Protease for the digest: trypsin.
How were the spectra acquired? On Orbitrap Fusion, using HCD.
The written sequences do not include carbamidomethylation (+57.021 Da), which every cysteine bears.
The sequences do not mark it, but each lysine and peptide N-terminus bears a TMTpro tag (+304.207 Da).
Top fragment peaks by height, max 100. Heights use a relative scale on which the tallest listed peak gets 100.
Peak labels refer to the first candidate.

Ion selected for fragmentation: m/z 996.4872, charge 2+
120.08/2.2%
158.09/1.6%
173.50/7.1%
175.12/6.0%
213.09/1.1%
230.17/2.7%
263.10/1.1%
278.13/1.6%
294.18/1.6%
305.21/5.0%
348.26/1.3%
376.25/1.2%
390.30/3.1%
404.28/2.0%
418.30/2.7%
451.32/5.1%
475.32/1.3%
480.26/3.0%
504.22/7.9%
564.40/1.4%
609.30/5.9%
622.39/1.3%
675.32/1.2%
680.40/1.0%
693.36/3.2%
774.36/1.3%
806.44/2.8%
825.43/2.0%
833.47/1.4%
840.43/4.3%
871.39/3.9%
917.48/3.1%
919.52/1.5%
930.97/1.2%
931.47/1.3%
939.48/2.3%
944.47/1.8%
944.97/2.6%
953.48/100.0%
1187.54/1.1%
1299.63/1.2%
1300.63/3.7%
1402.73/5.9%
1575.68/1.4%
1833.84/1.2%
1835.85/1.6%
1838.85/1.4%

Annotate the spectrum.
120.08 (F immonium), 158.09 (y1-NH3), 175.12 (y1), 305.21 (intact tag), 390.30 (a1), 418.30 (b1), 480.26 (y4), 609.30 (y5), 693.36 (b3), 806.44 (b4), 871.39 (y7), 919.52 (b5), 1299.63 (y11)

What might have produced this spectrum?
ICDLLSDFDEFSAR - 99%

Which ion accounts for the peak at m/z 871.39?
The peak at m/z 871.39 is y7: the last 7 residues (FDEFSAR), charge 1+.

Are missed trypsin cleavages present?
No, none.

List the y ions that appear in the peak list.
y1, y4, y5, y7 and y11.

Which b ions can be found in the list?
b1, b3, b4 and b5.